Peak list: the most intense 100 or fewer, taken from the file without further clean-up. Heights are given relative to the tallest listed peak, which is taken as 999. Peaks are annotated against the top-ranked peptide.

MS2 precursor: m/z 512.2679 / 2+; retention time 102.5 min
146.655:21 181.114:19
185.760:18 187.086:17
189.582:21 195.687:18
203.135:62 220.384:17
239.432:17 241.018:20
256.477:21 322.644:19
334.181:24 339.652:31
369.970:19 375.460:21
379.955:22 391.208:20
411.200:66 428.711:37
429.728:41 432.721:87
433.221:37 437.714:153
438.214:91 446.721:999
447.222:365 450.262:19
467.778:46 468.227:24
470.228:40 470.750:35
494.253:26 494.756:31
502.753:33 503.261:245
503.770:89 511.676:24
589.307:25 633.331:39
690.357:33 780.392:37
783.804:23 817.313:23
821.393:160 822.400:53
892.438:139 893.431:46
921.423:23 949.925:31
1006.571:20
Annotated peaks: y2 +AL 203.135 | y3 +M 334.181 | y6 +PTT 633.331 | y7 +F 780.392 | b3 +SRF 391.208 | b5 +PT 589.307 | b6 +T 690.357 | b7 +M 821.393 | b7^2 411.200 | b8 +A 892.438 | b8^2 446.721 | b8-H2O^2 437.714 | precursor-H2O^2 503.261 | int FPTT 447.222 | b8-H2O^2+i 438.214 | b7+i 822.400
Peptide matches:
- SRFPTTMAL: 0.99
PTMs: none; Molecular formula: C45H74N12O13S; Theoretical neutral mass: 1022.5219 Da; Bonds covered: 6 of 8; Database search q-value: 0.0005; Source protein: Sarcoplasmic/endoplasmic reticulum calcium ATPase 3 (ATP2A3, Q93084); Location: 893-901; Organism: Homo sapiens; Precursor neutral mass: 1022.521 Da; Stretches of unproven order: S1-R2, P4-T5

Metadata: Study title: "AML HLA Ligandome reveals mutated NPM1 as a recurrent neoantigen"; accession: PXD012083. Sampled organism(s): Homo sapiens. Sample preparation did not include digestion with a protease. Fragmented by CID.